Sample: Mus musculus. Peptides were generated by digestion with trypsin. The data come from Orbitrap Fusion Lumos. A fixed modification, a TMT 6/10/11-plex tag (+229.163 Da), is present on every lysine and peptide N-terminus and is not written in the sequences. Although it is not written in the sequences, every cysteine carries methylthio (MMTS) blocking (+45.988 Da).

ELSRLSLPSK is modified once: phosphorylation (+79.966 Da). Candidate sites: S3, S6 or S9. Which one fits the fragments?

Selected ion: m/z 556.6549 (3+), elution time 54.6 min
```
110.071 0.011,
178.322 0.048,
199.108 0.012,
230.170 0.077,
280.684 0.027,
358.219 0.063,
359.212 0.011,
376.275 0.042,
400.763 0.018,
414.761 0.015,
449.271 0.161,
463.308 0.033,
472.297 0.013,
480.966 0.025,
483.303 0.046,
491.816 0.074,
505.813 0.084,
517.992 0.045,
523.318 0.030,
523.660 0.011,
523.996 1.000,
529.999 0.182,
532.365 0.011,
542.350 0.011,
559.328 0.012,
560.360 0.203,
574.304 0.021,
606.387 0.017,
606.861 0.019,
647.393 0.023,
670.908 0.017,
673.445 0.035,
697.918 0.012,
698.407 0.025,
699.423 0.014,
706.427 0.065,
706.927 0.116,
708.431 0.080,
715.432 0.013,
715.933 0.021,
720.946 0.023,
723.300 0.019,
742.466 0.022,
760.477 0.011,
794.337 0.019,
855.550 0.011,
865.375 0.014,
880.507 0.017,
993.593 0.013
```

There is a fit between b4^2 at 358.219, b5^2 at 414.761 and b4 at 715.432 and S6, and none between b4^2 at 358.219, b5^2 at 414.761 and b4 at 715.432 and S3. Evidence: y2 at 463.308, y3 at 560.360 and y4 at 673.445. Fits S6. Does not fit S9. ELSRLS[Phospho]LPSK, with S6 as the site.

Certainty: 0.99
Labelled peaks:
* 376.275 = y1
* 463.308 = y2
* 560.360 = y3
* 280.684 = y3^2
* 673.445 = y4
* 359.212 = b1
* 472.297 = b2
* 559.328 = b3
* 715.432 = b4
* 358.219 = b4^2
* 414.761 = b5^2
* 542.350 = y3-H2O
* 742.466 = y5-H3PO4
* 855.550 = y6-H3PO4
* 606.387 = y9-H3PO4^2
* 698.407 = b4-NH3
* 449.271 = b6-H3PO4^2
* 505.813 = b7-H3PO4^2
* 523.996 = p-H3PO4^3
* 230.170 = intact tag